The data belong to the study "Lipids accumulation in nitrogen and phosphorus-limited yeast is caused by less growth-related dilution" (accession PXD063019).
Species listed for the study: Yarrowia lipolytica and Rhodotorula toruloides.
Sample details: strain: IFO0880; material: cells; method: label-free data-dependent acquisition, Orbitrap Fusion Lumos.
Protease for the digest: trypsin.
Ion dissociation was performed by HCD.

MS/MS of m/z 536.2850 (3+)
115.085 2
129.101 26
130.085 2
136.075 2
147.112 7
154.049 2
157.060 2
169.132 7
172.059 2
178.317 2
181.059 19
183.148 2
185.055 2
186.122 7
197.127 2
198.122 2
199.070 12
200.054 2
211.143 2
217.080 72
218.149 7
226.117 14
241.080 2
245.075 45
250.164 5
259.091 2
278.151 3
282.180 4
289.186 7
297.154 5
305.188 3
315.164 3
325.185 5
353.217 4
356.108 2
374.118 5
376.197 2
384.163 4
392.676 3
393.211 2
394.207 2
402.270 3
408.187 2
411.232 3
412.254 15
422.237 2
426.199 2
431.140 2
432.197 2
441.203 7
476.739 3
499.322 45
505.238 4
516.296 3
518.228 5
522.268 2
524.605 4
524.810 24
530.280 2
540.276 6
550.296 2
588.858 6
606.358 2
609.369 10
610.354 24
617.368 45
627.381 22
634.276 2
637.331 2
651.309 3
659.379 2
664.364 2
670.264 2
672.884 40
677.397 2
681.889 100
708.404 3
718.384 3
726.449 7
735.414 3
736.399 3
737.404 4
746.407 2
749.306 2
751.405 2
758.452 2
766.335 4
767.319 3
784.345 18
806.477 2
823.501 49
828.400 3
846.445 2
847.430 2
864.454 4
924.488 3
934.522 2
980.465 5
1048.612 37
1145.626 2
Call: DEEGKPQPVQPLAAK (secure, 99%)
Formula: C70H115N19O24
Monoisotopic mass: 1605.8362 Da
Precursor error: -1.9 ppm
Bonds covered: 13 of 14
Protein's organism: Rhodotorula toruloides
Order taken from the database: P6-Q7
Annotation: y13++ (681.889) | a2+ (217.080) | y8+ (823.501) | y12++ (617.368) | y5+ (499.322) | b2+ (245.075) | y13-H2O++ (672.884) | y10+ (1048.612) | y1-H2O+ (129.101) | y6-NH3+ (610.354) | y10++ (524.810) | y6+ (627.381) | b7+ (784.345) | y8++ (412.254) | internal-PQ (226.117) | y3+ (289.186) | internal-PV-CO (169.132) | y7+ (726.449) | b8++ (441.203) | y1+ (147.112) | internal-GK (186.122) | y2+ (218.149) | y11++ (588.858) | internal-QPV (325.185) | b3+ (374.118) | b9+ (980.465) | internal-EGK-H2O (297.154) | y5++ (250.164) | b7-H2O+ (766.335) | internal-PLA (282.180) | b7-NH3++ (384.163) | internal-PLAA (353.217) | y14-H2O++ (737.404) | y10-NH3++ (516.296) | b7-NH3+ (767.319) | y4+ (402.270) | internal-EGK (315.164) | b7++ (392.676) | internal-GKPQ (411.232) | y1-NH3+ (130.085) | y14++ (746.407) | internal-PQPV (422.237) | internal-EE (259.091) | internal-PL-CO (183.148) | internal-PL (211.143) | internal-PV (197.127) | prec-H2O+++ (530.280) | internal-PQPVQ (550.296) | internal-PVQPLA (606.358) | b3-H2O+ (356.108) | internal-EE-H2O (241.080) | internal-PQ-CO (198.122) | y8-NH3+ (806.477) | b8-H2O++ (432.197) | b4+ (431.140)